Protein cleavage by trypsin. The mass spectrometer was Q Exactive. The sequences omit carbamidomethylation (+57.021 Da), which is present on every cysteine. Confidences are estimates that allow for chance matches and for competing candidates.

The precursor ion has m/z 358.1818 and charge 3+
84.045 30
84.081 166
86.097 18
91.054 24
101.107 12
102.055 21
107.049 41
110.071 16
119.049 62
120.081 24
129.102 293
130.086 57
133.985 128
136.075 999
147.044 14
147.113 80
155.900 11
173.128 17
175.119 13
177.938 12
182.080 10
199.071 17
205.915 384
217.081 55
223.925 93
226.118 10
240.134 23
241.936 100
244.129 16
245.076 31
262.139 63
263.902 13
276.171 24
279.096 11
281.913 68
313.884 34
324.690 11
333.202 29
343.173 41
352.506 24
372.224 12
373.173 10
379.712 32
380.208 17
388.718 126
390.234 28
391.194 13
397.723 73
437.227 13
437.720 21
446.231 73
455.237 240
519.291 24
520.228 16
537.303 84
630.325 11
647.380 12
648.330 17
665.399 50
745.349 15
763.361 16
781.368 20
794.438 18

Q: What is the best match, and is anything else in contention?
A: YN(deam)EKFKDK [very strong, 99%]

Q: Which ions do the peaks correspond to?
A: 84.045 -> imm E-H2O, 84.081 -> imm K-NH3, 101.107 -> imm K, 102.055 -> imm E, 120.081 -> imm F, 129.102 -> y1-H2O, 130.086 -> y1-NH3, 136.075 -> imm Y, 147.113 -> y1, 217.081 -> internal N(deam)E-CO, 244.129 -> y2-H2O, 245.076 -> internal N(deam)E, 262.139 -> y2, 276.171 -> internal KF, 279.096 -> b2, 324.690 -> y5-NH3 2+, 333.202 -> y5 2+, 352.506 -> precursor-NH3 3+, 372.224 -> y3-H2O, 373.173 -> internal N(deam)EK, 388.718 -> y6-H2O 2+, 390.234 -> y3, 391.194 -> internal FKD, 397.723 -> y6 2+, 446.231 -> y7-H2O 2+, 455.237 -> y7 2+, 519.291 -> y4-H2O, 537.303 -> y4, 647.380 -> y5-H2O, 665.399 -> y5, 794.438 -> y6

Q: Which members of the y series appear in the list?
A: y1, y2, y3, y4, y5, y6 and y7.

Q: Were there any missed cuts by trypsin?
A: The sequence shows 2: after K4 and K6.